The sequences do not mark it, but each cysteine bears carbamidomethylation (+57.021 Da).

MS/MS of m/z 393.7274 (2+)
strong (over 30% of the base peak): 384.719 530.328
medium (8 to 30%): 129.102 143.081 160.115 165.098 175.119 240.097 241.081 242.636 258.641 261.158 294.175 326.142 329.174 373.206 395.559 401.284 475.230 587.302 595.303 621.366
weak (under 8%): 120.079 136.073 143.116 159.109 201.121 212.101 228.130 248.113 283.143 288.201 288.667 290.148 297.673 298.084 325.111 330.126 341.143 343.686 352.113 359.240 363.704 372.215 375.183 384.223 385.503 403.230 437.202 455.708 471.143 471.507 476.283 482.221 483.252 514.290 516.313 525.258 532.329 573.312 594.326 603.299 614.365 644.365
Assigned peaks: precursor-H2O++ 384.719, b2 143.081, y1 175.119, b6-NH3 595.303, b4 384.223, y2 290.148, y5 644.365, b6-H2O 594.326, y4 516.313, y3 403.230
Candidate: AAQILDR
Match probability: 0.95
Alternatives: none found
Formula: C33H59N11O11
Matched intensity: 28%
Bond coverage: 5 of 6
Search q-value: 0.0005
Source protein: tRNA wybutosine-synthesizing protein 5 (TYW5, A2RUC4)
Species: Homo sapiens

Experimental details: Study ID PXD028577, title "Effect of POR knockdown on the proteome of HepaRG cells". Sample: Homo sapiens. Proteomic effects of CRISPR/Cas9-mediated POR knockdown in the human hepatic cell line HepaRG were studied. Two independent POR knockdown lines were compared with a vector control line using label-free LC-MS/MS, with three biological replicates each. Experimental condition: strain: HepaRG; material: differentiated HepaRG cells. Proteins were subjected to digestion with trypsin. MS/MS acquired on 6550 iFunnel Q-TOF LC/MS.